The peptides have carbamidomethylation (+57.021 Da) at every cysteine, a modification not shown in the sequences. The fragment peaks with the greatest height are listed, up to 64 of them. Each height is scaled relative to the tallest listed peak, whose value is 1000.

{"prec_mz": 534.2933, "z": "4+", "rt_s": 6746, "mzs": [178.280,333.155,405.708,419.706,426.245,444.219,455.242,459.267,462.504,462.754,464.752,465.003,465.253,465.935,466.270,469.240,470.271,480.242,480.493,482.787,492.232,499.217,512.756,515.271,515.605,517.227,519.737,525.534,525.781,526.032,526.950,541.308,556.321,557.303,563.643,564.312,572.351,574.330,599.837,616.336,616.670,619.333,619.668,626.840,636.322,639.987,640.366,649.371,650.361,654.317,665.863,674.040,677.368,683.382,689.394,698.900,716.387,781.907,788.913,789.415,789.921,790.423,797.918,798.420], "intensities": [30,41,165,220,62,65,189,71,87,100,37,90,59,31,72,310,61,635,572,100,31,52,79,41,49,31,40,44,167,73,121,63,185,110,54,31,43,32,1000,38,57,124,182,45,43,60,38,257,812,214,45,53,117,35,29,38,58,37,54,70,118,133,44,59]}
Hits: {"NAFLSHVISQHQSLLGNIR": "low"}
Observed mass: 2133.144 Da
Fragment ions:
b3: 333.16
y4: 459.27
y15(3+): 563.64
y5: 572.35
y11(2+): 626.84
y17(3+): 650.36
y18(3+): 674.04
y12(2+): 683.38
b14(2+): 781.91

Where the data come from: Sample species: Mus musculus. Sample conditions: material: hippocampal synaptosomes; treatment: DSSO cross-linking. Peptides were generated by digestion with trypsin. Peptides were fragmented with CID and the spectra were recorded on LTQ Orbitrap.